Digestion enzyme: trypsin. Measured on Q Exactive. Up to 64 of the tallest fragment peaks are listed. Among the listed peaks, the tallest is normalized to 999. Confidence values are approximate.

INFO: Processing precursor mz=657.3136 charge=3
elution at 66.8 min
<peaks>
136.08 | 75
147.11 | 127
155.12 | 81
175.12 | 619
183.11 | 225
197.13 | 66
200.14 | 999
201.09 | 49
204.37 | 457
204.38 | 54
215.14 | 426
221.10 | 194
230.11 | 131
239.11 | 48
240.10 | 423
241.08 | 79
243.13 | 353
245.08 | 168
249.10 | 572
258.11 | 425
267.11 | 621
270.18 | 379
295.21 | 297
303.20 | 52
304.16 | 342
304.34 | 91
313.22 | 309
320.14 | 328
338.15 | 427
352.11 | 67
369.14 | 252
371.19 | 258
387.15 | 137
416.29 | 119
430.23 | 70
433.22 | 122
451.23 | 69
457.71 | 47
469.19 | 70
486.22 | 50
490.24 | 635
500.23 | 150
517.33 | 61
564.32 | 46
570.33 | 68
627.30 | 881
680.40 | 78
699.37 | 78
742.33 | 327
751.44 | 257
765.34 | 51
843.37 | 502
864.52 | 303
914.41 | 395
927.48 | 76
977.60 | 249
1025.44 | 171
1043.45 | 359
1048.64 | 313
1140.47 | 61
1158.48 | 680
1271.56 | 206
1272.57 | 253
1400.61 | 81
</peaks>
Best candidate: AKLEQEIDEATDHWER
Estimated probability: 99%
Chemical formula: C84H128N24O31
Monoisotopic mass: 1968.9177 Da
Error: +0.6 ppm
Matched intensity: 65%
Bonds covered: 13 of 15
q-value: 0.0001
Precursor neutral mass: 1968.919 Da
Residues the ladder does not order: A1-K2, E4-Q5
Peak annotations:
<peaks>
136.08 | 75 = ?
147.11 | 127 = ?
155.12 | 81 = ?
175.12 | 619 = y1
183.11 | 225 = b2-NH3
197.13 | 66 = ?
200.14 | 999 = b2
201.09 | 49 = internal EA
204.37 | 457 = ?
204.38 | 54 = ?
215.14 | 426 = internal LE-CO
221.10 | 194 = ?
230.11 | 131 = internal EQ-CO
239.11 | 48 = ?
240.10 | 423 = internal EQ-H2O
241.08 | 79 = ?
243.13 | 353 = internal LE
245.08 | 168 = internal DE
249.10 | 572 = ?
258.11 | 425 = internal EQ
267.11 | 621 = ?
270.18 | 379 = ?
295.21 | 297 = b3-H2O
303.20 | 52 = ?
304.16 | 342 = y2
304.34 | 91 = ?
313.22 | 309 = b3
320.14 | 328 = ?
338.15 | 427 = ?
352.11 | 67 = ?
369.14 | 252 = internal EQE-H2O
371.19 | 258 = internal LEQ
387.15 | 137 = internal EQE
416.29 | 119 = ?
430.23 | 70 = ?
433.22 | 122 = ?
451.23 | 69 = ?
457.71 | 47 = y7²⁺
469.19 | 70 = ?
486.22 | 50 = internal QEID
490.24 | 635 = y3
500.23 | 150 = internal LEQE
517.33 | 61 = ?
564.32 | 46 = ?
570.33 | 68 = b5
627.30 | 881 = y4
680.40 | 78 = ?
699.37 | 78 = b6
742.33 | 327 = y5
751.44 | 257 = ?
765.34 | 51 = ?
843.37 | 502 = y6
864.52 | 303 = ?
914.41 | 395 = y7
927.48 | 76 = b8
977.60 | 249 = ?
1025.44 | 171 = y8-H2O
1043.45 | 359 = y8
1048.64 | 313 = ?
1140.47 | 61 = y9-H2O
1158.48 | 680 = y9
1271.56 | 206 = y10
1272.57 | 253 = y10 iso1
1400.61 | 81 = y11
</peaks>